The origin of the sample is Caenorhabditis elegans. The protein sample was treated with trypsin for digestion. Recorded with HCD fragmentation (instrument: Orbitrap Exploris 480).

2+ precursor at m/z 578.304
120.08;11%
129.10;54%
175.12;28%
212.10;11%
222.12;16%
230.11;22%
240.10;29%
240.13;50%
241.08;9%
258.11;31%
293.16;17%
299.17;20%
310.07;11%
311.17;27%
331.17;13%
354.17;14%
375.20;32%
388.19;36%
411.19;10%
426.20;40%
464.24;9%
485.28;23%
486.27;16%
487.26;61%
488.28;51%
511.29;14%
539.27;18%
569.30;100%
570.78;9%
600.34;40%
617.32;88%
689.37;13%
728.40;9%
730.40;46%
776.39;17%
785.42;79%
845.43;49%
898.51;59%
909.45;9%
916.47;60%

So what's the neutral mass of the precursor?
Multiplying (m/z − 1.00728) by 2 gives a neutral mass of 1154.593 Da.

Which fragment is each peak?
175.12 → y1 +R
375.20 → y3 +AE
488.28 → y4 +L
617.32 → y5 +E
730.40 → y6 +I
845.43 → y7 +D
916.47 → y8 +A
240.13 → b2 +[Gln->pyro-Glu]-QK
311.17 → b3 +A
426.20 → b4 +D
222.12 → b2-H2O
293.16 → b3-H2O
569.30 → precursor-H2O(2+)

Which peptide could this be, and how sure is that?
[Gln->pyro-Glu]-QKADIELAER
Certainty: high, 99%
Next best: none close

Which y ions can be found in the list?
y1, y3, y4, y5, y6, y7 and y8.

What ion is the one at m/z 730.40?
The ion observed at m/z 730.40 is y6. It represents the last 6 residues (IELAER), charge 1+.

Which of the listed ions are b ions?
b2, b3 and b4.

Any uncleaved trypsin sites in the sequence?
The count is 1, after K2.